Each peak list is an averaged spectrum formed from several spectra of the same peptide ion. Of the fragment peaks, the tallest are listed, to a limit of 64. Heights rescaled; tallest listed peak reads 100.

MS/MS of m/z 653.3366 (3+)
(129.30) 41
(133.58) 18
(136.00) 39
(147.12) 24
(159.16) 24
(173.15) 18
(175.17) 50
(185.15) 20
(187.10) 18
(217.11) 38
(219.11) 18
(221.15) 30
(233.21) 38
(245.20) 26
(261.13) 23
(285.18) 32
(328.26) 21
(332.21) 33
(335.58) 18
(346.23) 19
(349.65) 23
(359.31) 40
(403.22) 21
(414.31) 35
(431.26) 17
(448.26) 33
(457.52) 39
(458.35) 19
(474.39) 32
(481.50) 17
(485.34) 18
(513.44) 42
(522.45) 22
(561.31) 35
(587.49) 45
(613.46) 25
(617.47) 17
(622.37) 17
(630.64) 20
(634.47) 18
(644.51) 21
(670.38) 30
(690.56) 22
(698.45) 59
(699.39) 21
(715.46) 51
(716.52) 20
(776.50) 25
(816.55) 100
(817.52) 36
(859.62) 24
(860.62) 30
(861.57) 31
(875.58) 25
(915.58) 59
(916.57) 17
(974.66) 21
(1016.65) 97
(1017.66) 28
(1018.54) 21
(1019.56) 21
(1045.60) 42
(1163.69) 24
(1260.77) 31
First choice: M[Oxidation]HYLHPFTVTQLDALR
How sure: near certain
Modifications: oxidation on M1; Chemical formula: C89H136N24O24S; Matched intensity: 50%; Backbone bonds with an ion: 13 of 15; Order taken from the database: M1-H2, A14-L15
Annotation:
175.17 → y1
359.31 → y3
474.39 → y4
587.49 → y5
715.46 → y6
816.55 → y7
915.58 → y8
1016.65 → y9
1163.69 → y10
1260.77 → y11
285.18 → b2
448.26 → b3
561.31 → b4
698.45 → b5
349.65 → b5²⁺
522.45 → b8²⁺
690.56 → y12-H2O²⁺
513.44 → b8-H2O²⁺
613.46 → b10-H2O²⁺
136.00 → immonium Y
716.52 → y6 isotope
817.52 → y7 isotope
916.57 → y8 isotope
1017.66 → y9 isotope

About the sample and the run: Organism(s): Zea mays. For these spectra the fragmentation method was HCD. Fragment m/z values are accurate only to about 0.5.